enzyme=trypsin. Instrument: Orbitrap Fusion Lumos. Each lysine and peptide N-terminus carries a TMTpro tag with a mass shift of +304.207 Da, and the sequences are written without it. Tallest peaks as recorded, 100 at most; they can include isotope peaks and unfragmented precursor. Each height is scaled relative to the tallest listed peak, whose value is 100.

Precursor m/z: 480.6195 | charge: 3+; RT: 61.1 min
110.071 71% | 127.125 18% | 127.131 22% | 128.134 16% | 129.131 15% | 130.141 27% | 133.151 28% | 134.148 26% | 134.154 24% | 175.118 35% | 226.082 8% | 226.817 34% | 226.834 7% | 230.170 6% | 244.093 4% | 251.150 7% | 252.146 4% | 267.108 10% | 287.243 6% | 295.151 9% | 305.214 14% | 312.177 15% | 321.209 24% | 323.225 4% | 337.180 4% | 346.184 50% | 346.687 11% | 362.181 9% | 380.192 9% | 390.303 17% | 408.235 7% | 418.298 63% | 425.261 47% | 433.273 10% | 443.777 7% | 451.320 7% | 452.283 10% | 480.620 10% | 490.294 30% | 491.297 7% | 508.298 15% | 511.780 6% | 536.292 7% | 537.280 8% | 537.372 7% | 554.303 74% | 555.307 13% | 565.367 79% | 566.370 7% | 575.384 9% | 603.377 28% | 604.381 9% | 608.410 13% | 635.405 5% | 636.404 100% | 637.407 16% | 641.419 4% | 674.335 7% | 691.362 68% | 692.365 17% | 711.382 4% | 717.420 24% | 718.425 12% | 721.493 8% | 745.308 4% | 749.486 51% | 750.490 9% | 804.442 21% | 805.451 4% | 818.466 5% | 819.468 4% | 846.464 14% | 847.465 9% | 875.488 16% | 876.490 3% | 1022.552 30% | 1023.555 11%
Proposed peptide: IFALHELHR
P(correct): 99%
Lower-ranked matches: n/a
Formula: C61[13C]7H107N17[15N]2O15
Calculated mass: 1438.8370 Da
Bonds covered: 8 of 8
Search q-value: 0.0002
Observed mass: 1438.837 Da
Residues the ladder does not order: none
Ions assigned:
b3 636.404
b2 565.367
y4 554.303
immonium H 110.071
y5 691.362
b1 418.298
b4 749.486
y5^2+ 346.184
y3 425.261
y1 175.118
y8 1022.552
reporter ion 133.151
reporter ion 130.141
reporter ion 134.148
reporter ion 134.154
reporter ion 127.131
y6 804.442
reporter ion 127.125
a1 390.303
y5 M+1 692.365
y7 875.488
reporter ion 128.134
b3 M+1 637.407
b6^2+ 508.298
y2 312.177
reporter ion 129.131
intact tag 305.214
a3 608.410
y4 M+1 555.307
y8 M+1 1023.555
y5^2+ M+1 346.687
parent^3+ 480.620
internal HE 267.108
y2-NH3 295.151
b4 M+1 750.490
internal LHE 380.192
internal LHE-H2O 362.181
y4-NH3 537.280
a4 721.493
b2 M+1 566.370
y4-H2O 536.292
internal LH 251.150
y3-NH3 408.235
b5^2+ 443.777
y5-NH3 674.335
a2 537.372
y8^2+ 511.780
y5-H2O^2+ 337.180
y6 M+1 805.451
y7 M+1 876.490